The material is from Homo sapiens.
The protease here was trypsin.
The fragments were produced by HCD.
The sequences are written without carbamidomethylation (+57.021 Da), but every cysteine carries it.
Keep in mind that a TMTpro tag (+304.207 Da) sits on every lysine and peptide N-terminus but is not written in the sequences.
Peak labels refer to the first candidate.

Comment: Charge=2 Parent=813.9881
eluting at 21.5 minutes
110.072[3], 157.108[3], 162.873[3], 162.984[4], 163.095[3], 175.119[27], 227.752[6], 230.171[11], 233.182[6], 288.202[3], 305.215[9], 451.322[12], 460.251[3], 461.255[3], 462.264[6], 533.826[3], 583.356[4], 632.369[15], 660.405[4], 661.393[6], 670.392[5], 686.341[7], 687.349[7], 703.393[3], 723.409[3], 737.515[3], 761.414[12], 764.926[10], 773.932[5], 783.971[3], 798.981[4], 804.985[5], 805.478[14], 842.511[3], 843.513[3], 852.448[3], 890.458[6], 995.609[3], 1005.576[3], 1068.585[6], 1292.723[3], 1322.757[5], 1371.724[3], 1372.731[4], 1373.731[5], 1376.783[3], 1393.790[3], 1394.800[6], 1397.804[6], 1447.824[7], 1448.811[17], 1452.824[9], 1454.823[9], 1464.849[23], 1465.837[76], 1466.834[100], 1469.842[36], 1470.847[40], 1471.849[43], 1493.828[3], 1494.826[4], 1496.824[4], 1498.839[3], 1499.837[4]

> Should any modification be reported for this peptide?
No, there is none to report.

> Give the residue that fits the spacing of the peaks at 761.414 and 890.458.
Measured gap 129.044 versus residue mass 129.043: a match to glutamate (E).

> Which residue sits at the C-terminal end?
R, arginine.

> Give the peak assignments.
m/z 175.119: y1 +R
m/z 288.202: y2 +L
m/z 462.264: y4 +SS
m/z 632.369: y6 +AV
m/z 761.414: y7 +E
m/z 890.458: y8 +E
m/z 737.515: b1 +K
m/z 995.609: b3 +EE
m/z 533.826: b4^2+ +A
m/z 583.356: b5^2+ +V
m/z 670.392: b7^2+ +SS
m/z 157.108: y1-H2O
m/z 804.985: precursor-H2O^2+
m/z 805.478: precursor-NH3^2+
m/z 305.215: tag ion

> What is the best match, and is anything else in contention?
1. KEEAVSSLR | very high